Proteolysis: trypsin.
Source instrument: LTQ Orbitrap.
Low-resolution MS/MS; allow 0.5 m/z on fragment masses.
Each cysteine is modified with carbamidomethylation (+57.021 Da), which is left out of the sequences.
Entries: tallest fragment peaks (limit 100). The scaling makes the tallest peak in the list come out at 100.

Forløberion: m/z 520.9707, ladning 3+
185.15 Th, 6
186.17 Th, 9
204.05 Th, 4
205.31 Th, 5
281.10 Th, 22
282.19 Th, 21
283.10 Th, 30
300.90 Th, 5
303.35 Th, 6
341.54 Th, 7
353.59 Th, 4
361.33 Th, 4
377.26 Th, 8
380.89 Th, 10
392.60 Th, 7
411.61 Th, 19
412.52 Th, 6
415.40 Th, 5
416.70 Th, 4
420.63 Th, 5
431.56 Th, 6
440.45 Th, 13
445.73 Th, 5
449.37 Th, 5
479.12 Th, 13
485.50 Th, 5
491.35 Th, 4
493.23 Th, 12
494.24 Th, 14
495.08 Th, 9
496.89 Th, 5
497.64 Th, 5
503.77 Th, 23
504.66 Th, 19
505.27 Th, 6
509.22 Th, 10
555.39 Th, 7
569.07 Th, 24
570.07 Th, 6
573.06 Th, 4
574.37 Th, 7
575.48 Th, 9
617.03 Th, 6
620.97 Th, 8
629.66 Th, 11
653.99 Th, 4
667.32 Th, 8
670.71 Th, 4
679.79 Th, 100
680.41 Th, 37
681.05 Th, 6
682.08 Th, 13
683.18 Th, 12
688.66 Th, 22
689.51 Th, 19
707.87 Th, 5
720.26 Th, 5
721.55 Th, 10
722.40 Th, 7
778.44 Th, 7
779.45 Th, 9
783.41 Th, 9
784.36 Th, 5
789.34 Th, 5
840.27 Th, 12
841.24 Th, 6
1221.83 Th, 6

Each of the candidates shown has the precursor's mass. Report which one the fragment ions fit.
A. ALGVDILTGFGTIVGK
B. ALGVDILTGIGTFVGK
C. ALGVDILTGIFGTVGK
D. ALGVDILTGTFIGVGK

Option A: ALGVDILTGFGTIVGK. Ion matches (b and y): 16 for A, 14 for B, 14 for C and 14 for D.

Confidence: 99%
Peak assignments: 679.79 b14++ or y14-H2O++; 569.07 b6; 688.66 y14++; 411.61 b9-H2O++; 494.24 b10++; 440.45 y9++; 682.08 b7; 840.27 b9; 629.66 b13++; 783.41 b8; 778.44 y8; 841.24 b9 isotope; 570.07 b6 isotope; 707.87 b15++; 784.36 b8 isotope; 420.63 b9++; 496.89 y10++; 204.05 y2